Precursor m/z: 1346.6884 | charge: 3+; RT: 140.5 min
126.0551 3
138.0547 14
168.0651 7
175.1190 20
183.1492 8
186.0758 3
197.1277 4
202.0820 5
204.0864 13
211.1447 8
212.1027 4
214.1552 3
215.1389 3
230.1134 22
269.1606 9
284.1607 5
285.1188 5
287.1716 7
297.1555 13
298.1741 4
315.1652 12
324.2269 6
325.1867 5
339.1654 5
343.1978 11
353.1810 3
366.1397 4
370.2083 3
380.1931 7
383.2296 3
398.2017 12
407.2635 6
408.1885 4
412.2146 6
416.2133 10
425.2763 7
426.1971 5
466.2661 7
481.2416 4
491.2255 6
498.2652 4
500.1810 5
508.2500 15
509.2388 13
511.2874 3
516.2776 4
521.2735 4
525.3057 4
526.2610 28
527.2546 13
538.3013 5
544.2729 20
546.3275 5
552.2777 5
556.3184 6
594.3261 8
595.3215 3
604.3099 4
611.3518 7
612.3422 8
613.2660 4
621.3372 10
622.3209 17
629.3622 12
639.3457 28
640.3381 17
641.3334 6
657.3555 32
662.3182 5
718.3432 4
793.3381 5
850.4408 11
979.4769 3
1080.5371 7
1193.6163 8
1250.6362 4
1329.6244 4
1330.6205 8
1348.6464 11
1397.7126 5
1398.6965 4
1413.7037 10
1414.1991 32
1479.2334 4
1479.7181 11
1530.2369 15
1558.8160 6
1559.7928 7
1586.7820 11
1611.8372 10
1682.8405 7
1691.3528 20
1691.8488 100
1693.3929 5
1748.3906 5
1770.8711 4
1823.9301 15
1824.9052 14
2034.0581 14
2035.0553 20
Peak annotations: y1 (175.12), y4 (552.28), y7 (850.44), y8 (979.48), y9 (1080.54), y10 (1193.62), y12 (1397.71), y14 (1611.84), y16 (1823.93), y18 (2034.06), y22²⁺ (1250.64), y25²⁺ (1413.70), y26²⁺ (1479.23), y30²⁺ (1691.35), b3 (202.08), b4 (315.17), b5 (416.21), b6 (544.27), b7 (657.36), y8-H2O²⁺ (481.24), y30-NH3²⁺ (1682.84), b4-H2O (297.16), b5-H2O (398.20), b6-H2O (526.26), b7-H2O (639.35), b7-NH3 (640.34), a4 (287.17), a6 (516.28), a7 (629.36), internal-IPI (324.23), internal-ITQ-H2O (325.19), internal-ITQ (343.20), internal-PILT (425.28), internal-PILTM (556.32), y25²⁺ M+1 (1414.20), y18 M+1 (2035.06)
Match: GGSITQIPILTMPNDDITHPIPDLTGFITEGQIYVDR [99%]
Calculated monoisotopic mass: 4037.0456 Da; Share of listed intensity explained: 45%; Bond coverage: 18 of 36; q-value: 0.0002; Species: Mus musculus; Neutral mass: 4037.043 Da; Order not fixed by the main ion series: G1-S3, P8-T11, P13-D15, D16-H19, P20-I21, P22-D23, L24-T25, G26-F27, G31-I33, Y34-D36

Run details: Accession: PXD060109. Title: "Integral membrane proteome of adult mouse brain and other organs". Biological source: Mus musculus. The sample: genotype: wild type; material: kidney; extract: integral membrane fraction (carbonate-extracted); time: adult. The digesting enzyme was trypsin.